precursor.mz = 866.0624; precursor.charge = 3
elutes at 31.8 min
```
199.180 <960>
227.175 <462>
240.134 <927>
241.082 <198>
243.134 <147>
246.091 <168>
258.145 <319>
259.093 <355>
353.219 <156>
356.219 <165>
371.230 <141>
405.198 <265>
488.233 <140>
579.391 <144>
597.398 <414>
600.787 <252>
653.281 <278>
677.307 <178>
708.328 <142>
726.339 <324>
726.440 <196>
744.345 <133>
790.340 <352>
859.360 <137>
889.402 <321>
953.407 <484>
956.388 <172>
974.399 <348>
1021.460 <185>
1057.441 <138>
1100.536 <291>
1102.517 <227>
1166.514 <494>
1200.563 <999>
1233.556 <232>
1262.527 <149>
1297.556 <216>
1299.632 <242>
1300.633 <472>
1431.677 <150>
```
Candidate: LIEKIEEDDDVMNVYHTM(+15.99)KEE
Confidence: 0.99
PTMs: oxidation on M18
Precursor error: -2.6 ppm
Matched intensity: 78%
Protein match: Probable transcriptional regulatory protein Fjoh_2560 (Fjoh_2560, A5FGS7)
Protein positions: 217-237
Species: Flavobacterium johnsoniae
Measured neutral mass: 2595.165 Da
Order not fixed by the main ion series: K4-I5, E7-D10, N13-V14, T17-M18, K19-E21
What each peak is: a2 at 199.180 | b2 at 227.175 | int. EK-H2O at 240.134 | int. IE at 243.134 | int. MN at 246.091 | int. EK at 258.145 | y2-H2O at 259.093 | int. IEK-H2O at 353.219 | b3 at 356.219 | int. IEK at 371.230 | y3 at 405.198 | y4-CH4SO at 488.233 | b5-H2O at 579.391 | b5 at 597.398 | b10²⁺ at 600.787 | y5 at 653.281 | y6-CH4SO at 726.339 | b6 at 726.440 | y6 at 790.340 | y7-CH4SO at 889.402 | y7 at 953.407 | y9-CH4SO at 1102.517 | y9 at 1166.514 | b10 at 1200.563 | y10-CH4SO at 1233.556 | y10 at 1297.556 | b11 at 1299.632

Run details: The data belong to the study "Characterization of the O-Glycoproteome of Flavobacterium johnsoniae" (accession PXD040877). The sample derives from Flavobacterium johnsoniae UW101. Cells fractionated into membrane, soluble and culture fluid; SDS-PAGE, 12 gel bands excised, in-gel trypsin digestion; label-free LC-MS/MS on Orbitrap Fusion Lumos. Experimental condition: strain: UW101; extract: SDS-PAGE gel bands, trypsin digest. Cleaved with trypsin. Instrument: Orbitrap Fusion Lumos.